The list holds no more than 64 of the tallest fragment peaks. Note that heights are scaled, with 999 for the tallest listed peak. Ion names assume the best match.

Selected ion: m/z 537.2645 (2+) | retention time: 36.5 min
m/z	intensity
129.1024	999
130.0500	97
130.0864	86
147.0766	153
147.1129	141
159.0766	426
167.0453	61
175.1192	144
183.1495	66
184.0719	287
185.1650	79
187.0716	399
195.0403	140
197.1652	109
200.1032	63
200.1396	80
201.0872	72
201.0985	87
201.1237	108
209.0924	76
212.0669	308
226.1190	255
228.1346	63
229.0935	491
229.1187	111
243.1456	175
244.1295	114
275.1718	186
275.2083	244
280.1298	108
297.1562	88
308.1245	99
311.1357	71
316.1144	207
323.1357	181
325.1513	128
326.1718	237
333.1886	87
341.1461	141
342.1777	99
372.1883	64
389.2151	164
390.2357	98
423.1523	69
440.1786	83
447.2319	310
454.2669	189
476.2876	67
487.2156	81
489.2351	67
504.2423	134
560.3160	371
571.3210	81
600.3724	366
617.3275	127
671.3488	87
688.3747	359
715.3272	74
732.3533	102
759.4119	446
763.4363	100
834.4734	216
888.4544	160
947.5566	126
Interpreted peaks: 147.0766 = y(1)+ +Q, 275.1718 = y(2)+ +K, 389.2151 = y(3)+ +N, 504.2423 = y(4)+ +D, 617.3275 = y(5)+ +I, 732.3533 = y(6)+ +D, 229.0935 = b(2)+ +NN, 342.1777 = b(3)+ +L, 130.0500 = y(1)-NH3+, 372.1883 = y(3)-NH3+, 487.2156 = y(4)-NH3+, 715.3272 = y(6)-NH3+, 212.0669 = b(2)-NH3+, 325.1513 = b(3)-NH3+, 440.1786 = b(4)-NH3+, 201.0985 = a(2)+
Best candidate: NNLDIDNKQ 0.99
Mass error: -0.4 ppm
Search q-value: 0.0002
From protein: Transporter, small conductance mechanosensitive ion channel MscS family protein (HMPREF0397_0262, D5RAM7)
Residues: 281-289
Species: Fusobacterium nucleatum

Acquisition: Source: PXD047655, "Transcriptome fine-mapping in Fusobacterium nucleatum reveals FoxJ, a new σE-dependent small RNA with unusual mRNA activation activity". Taxon: Fusobacterium nucleatum subsp. nucleatum ATCC 23726. For digestion, trypsin was used. Measured on Orbitrap Fusion (HCD).